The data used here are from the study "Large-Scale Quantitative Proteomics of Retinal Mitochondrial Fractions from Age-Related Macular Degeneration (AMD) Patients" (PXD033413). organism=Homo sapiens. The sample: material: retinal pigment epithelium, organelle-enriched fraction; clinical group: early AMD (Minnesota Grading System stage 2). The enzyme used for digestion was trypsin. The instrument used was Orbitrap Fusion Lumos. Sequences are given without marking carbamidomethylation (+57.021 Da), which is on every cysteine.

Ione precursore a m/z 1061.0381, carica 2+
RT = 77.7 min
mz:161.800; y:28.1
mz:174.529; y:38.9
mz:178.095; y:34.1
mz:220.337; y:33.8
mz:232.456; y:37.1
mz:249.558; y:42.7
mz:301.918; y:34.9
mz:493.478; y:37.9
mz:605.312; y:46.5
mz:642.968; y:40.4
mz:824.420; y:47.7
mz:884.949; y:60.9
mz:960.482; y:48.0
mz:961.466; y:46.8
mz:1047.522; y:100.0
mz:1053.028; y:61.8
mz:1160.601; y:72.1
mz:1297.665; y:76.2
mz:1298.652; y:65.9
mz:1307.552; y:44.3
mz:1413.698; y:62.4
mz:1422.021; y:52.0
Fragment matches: y5 at 605.312 | y8 at 960.482 | y9 at 1047.522 | y10 at 1160.601 | y11 at 1297.665 | b7 at 824.420 | b8 at 961.466
Hits:
- (pyro)-QLIQDKDHLSQQVGMLER	0.90
Modified residues: cyclisation to pyroglutamate on the N-terminus; Elemental formula: C90H149N27O30S; Bonds covered: 5 of 17